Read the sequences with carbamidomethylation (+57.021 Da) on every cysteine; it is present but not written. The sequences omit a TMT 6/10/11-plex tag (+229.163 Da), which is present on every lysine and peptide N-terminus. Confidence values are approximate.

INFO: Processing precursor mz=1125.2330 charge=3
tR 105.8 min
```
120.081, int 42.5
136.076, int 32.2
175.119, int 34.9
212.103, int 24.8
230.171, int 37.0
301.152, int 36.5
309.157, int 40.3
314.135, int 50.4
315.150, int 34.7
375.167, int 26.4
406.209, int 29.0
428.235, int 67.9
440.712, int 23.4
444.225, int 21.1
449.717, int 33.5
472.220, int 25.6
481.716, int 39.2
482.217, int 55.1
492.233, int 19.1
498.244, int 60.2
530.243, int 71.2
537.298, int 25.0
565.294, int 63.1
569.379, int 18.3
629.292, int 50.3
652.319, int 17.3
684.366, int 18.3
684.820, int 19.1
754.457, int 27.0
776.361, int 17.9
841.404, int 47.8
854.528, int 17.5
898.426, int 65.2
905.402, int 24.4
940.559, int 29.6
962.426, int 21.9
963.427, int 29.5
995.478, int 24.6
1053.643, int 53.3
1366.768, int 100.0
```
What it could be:
- M(ox)DHFEGPPPNYVNTYPTDLSVGAGPAILR (confidence 90%)
Explained intensity: 76% | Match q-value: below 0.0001 | Protein match: DmX-like protein 2 (Dmxl2, Q8BPN8) | Position in protein: 2557-2585 | Protein's organism: Mus musculus | Residues the ladder does not order: M1-D2, P8-Y15, P16-D18, S20-V21, G22-G24, P25-L28
Fragment annotation: y1 175.119, y5 569.379, y8 754.457, y10 940.559, y11 1053.643, y14 1366.768, b2 492.233, b3 629.292, b3^2 315.150, b4 776.361, b5 905.402, b6 962.426, b6^2 481.716, b7^2 530.243, b2-64 428.235, b3-64 565.294, b5-64 841.404, b6-64 898.426, b7-64 995.478, int. PN 212.103, int. PPN 309.157, int. PTD 314.135, int. PNY 375.167, int. PPPN 406.209, int. PPNY 472.220, imm F 120.081, imm Y 136.076, cleaved tag 230.171

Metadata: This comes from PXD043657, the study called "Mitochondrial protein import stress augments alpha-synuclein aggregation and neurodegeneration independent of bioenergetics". The sample was obtained from Mus musculus. Proteins were subjected to digestion with trypsin. Instrument of acquisition: Orbitrap Fusion Lumos.